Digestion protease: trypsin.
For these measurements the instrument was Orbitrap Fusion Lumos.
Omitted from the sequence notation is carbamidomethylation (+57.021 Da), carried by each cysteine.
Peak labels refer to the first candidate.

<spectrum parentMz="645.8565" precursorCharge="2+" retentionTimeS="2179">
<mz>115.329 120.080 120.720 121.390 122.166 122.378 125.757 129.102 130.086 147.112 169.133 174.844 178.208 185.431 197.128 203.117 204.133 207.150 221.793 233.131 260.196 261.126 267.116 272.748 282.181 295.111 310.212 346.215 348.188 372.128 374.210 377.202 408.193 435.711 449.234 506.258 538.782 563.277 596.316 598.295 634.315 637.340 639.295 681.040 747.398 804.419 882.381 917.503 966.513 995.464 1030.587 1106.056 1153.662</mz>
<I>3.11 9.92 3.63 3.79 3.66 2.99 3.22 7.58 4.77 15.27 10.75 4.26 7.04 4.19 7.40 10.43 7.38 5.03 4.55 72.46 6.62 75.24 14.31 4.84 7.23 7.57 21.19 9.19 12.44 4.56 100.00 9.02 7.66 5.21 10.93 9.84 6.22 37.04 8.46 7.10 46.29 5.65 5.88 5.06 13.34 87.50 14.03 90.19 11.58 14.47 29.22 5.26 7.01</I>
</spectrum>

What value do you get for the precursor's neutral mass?
Neutral mass = 2 × (m/z − 1.00728) = 1289.698 Da.

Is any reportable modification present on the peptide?
Yes. What should be reported: oxidation on M1.

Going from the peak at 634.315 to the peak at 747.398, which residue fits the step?
The residue matching the gap of 113.083 is leucine or isoleucine (L/I), residue mass 113.084.

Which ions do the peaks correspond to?
- y1+, 147.112
- y2+, 204.133
- y4+, 348.188
- y5+, 449.234
- y6+, 506.258
- y7+, 563.277
- y8+, 634.315
- y9+, 747.398
- y10+, 804.419
- y11+, 917.503
- y12+, 1030.587
- b2+, 261.126
- b3+, 374.210
- y1-H2O+, 129.102
- y1-NH3+, 130.086
- b2-CH4SO+, 197.128
- b3-CH4SO+, 310.212
- a2+, 233.131
- a3+, 346.215
- precursor-NH3++, 637.340

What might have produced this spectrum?
M(ox)LIIGIAGGTGSGK
Probability correct: 99%

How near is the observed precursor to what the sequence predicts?
The calculated m/z equals 645.8579; accordingly, the error equals -2.2 ppm.

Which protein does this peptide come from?
Uridine kinase (Fjoh_0011, A5FP18), residues 1 to 14.